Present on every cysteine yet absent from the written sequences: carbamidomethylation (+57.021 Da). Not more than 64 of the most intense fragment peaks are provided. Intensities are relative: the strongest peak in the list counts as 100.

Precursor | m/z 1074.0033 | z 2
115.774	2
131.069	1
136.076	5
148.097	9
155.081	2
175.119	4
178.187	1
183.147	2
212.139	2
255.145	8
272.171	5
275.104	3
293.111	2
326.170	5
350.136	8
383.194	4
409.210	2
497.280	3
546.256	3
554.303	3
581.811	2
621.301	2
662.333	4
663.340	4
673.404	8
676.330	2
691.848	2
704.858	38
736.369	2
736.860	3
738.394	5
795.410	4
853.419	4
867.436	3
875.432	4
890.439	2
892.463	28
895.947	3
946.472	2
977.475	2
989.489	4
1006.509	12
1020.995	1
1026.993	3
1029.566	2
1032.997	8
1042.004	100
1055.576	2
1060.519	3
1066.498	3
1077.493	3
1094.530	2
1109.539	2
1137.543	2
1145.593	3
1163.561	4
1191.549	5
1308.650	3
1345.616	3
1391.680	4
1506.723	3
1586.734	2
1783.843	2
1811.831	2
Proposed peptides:
* (ac)-SYGPLDM(ox)YRNPGPSGPQPR	99%
Elemental formula: C93H139N27O30S | Monoisotopic mass: 2145.9902 Da | Precursor error: +0.9 ppm | Matched intensity: 73% | Backbone bonds with an ion: 13 of 18 | From protein: Syntaxin-12 (Stx12, Q9ER00) | Residues: 2-20 | Species: Mus musculus | Measured neutral mass: 2145.992 Da
Identified fragments:
115.774	2 "?"
131.069	1 "?"
136.076	5 "Y immonium"
148.097	9 "?"
155.081	2 "?"
175.119	4 "y1"
178.187	1 "?"
183.147	2 "?"
212.139	2 "?"
255.145	8 "y2-NH3"
272.171	5 "y2"
275.104	3 "b2-H2O"
293.111	2 "b2"
326.170	5 "PLD internal"
350.136	8 "b3"
383.194	4 "GPLD internal"
409.210	2 "?"
497.280	3 "y4"
546.256	3 "?"
554.303	3 "y5"
581.811	2 "y11^2"
621.301	2 "?"
662.333	4 "?"
663.340	4 "y12^2"
673.404	8 "?"
676.330	2 "?"
691.848	2 "?"
704.858	38 "y13-CH4SO^2"
736.369	2 "?"
736.860	3 "y13^2"
738.394	5 "y7"
795.410	4 "y8"
853.419	4 "?"
867.436	3 "?"
875.432	4 "y9-NH3"
890.439	2 "y16-H2O^2"
892.463	28 "y9"
895.947	3 "?"
946.472	2 "?"
977.475	2 "?"
989.489	4 "y10-NH3"
1006.509	12 "y10"
1020.995	1 "?"
1026.993	3 "?"
1029.566	2 "?"
1032.997	8 "?"
1042.004	100 "precursor-CH4SO^2"
1055.576	2 "?"
1060.519	3 "?"
1066.498	3 "?"
1077.493	3 "?"
1094.530	2 "?"
1109.539	2 "?"
1137.543	2 "?"
1145.593	3 "y11-NH3"
1163.561	4 "?"
1191.549	5 "b10-CH4SO"
1308.650	3 "y12-NH3"
1345.616	3 "b12-CH4SO"
1391.680	4 "?"
1506.723	3 "?"
1586.734	2 "b15-CH4SO"
1783.843	2 "?"
1811.831	2 "b17-CH4SO"

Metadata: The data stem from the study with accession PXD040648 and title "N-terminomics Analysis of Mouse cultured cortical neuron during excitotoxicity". Species: Mus musculus. Sample details: strain: C57BL/6; material: primary cortical neurons (embryonic, 7 days in vitro); medium: neurobasal medium with B27; extract: N-terminal peptide enrichment (TAILS); fraction: fraction 1. Cleaved with trypsin. Measured on LTQ Orbitrap (HCD).